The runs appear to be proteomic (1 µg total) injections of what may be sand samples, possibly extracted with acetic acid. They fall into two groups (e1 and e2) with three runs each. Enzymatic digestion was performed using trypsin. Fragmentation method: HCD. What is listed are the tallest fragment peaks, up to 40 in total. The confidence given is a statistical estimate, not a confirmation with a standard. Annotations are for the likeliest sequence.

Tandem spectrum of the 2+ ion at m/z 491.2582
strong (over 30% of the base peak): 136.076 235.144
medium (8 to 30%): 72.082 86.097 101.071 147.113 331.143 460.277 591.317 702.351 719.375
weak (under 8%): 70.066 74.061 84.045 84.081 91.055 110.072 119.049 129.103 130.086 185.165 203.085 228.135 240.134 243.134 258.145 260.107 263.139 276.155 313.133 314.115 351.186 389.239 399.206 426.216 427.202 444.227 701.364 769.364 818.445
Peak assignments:
147.113  y1+ +K
276.155  y2+ +E
389.239  y3+ +L
460.277  y4+ +A
591.317  y5+ +M
719.375  y6+ +Q
818.445  y7+ +V
263.139  b2+ +YV
129.103  y1-H2O+
130.086  y1-NH3+
258.145  y2-H2O+
701.364  y6-H2O+
702.351  y6-NH3+
351.186  y6-H2O++
235.144  a2+
203.085  int. MA
228.135  int. VQ
243.134  int. LE
260.107  int. QM
331.143  int. QMA
444.227  int. QMAL
72.082  immonium V
84.045  immonium E-H2O
84.081  immonium K-NH3
86.097  immonium L/I
101.071  immonium Q
136.076  immonium Y
Proposed peptides:
1. YVQMALEK | 0.99
Modifications: none; Chemical formula: C44H72N10O13S; Precursor mass error: +1.8 ppm; Intensity explained: 91%; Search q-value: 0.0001; Residues whose order the peaks leave open: none